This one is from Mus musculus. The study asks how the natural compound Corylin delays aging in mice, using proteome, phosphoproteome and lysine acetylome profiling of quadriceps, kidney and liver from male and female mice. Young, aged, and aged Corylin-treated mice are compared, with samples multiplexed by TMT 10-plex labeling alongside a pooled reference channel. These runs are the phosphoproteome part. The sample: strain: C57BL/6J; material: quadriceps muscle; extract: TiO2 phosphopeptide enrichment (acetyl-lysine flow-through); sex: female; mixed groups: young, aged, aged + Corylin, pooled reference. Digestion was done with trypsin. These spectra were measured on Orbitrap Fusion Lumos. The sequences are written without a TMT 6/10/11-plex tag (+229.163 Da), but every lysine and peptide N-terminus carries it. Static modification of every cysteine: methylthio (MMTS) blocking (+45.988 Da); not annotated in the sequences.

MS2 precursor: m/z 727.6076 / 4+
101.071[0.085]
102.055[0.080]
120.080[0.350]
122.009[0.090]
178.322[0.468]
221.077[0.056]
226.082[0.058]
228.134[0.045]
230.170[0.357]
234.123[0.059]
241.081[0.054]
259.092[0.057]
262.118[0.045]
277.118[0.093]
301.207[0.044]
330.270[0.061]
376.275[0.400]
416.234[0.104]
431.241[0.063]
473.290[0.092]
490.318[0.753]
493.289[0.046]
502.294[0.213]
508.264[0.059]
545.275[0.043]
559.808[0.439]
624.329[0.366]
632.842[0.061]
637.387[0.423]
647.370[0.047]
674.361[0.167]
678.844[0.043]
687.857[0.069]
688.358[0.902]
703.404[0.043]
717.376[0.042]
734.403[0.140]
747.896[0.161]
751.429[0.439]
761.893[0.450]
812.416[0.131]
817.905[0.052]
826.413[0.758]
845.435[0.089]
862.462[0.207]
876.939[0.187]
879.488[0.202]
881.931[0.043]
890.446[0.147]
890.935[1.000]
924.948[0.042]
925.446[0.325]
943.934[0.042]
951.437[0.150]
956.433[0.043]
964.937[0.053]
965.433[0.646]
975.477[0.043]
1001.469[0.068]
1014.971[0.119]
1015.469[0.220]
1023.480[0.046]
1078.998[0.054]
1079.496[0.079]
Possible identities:
  ADETKDEQFEQ(+0.98)CVQNFNK: moderate, 80%
  ADETKDEQFEQCVQNFNK at M+1: very weak, 15%
A deamidated peptide is hard to tell from a heavier isotope of the unmodified one.
Protein match: Myc box-dependent-interacting protein 1 (Bin1, O08539)
Peak annotations, taking the likeliest candidate: immonium Q at 101.071, immonium E at 102.055, immonium F at 120.080, internal VQ at 228.134, whole tag at 230.170, internal NF-CO at 234.123, internal EQ(+0.98)-H2O at 241.081, internal EQ(+0.98) at 259.092, internal NF at 262.118, internal FE at 277.118, b1 at 301.207, y1 at 376.275, b2 at 416.234, y2-NH3 at 473.290, y2 at 490.318, b5-H2O²⁺ at 493.289, b5²⁺ at 502.294, b3 at 545.275, b6²⁺ at 559.808, b7²⁺ at 624.329, y3 at 637.387, b8²⁺ at 688.358, y4-NH3 at 734.403, y4 at 751.429, b9²⁺ at 761.893, b10-NH3²⁺ at 817.905, b10²⁺ at 826.413, y5-NH3 at 862.462, y5 at 879.488, b11-H2O²⁺ at 881.931, b11²⁺ at 890.935, b12-H2O²⁺ at 956.433, b12²⁺ at 965.433, b13²⁺ at 1014.971, b13²⁺ isotope at 1015.469, b14²⁺ at 1078.998, b14²⁺ isotope at 1079.496